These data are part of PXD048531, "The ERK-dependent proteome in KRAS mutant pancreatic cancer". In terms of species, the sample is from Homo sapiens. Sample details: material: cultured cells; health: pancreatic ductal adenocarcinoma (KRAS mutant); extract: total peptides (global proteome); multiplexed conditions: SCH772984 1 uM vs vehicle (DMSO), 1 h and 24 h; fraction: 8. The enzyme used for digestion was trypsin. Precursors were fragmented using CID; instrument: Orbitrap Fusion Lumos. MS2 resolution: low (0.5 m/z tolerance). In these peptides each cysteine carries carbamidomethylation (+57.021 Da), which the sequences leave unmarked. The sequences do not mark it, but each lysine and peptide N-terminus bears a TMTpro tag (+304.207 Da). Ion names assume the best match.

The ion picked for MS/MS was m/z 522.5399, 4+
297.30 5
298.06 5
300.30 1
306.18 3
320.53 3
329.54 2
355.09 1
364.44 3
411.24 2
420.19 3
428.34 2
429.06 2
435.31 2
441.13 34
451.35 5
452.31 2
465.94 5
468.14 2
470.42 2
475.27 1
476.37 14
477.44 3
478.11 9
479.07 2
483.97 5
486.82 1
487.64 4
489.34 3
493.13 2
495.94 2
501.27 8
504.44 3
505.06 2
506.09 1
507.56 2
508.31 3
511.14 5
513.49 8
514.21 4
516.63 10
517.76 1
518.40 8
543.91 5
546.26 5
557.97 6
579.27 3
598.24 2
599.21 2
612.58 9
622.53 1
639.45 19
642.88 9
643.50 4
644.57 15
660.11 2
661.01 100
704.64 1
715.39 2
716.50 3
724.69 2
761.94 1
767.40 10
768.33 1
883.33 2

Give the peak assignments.
451.35 is y1 +K, 508.31 is y2 +G, 465.94 is y8^2, 543.91 is y9^2 +R, 612.58 is y10^2 +H, 661.01 is y11^2 +P, 441.13 is y11^3, 476.37 is b2 +NG, 639.45 is b3 +Y, 767.40 is b4 +Q, 501.27 is b6^2 +PH, 477.44 is b2 13C, 768.33 is b4 13C

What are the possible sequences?
NGYQPHRPPGGGGGK
Confidence in the match: confident

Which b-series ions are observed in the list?
b2, b3, b4 and b6.

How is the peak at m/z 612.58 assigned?
The ion at m/z 612.58 is y10^2, corresponding to the last 10 residues (HRPPGGGGGK), charge 2+.

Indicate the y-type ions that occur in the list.
y1, y2, y8, y9, y10 and y11.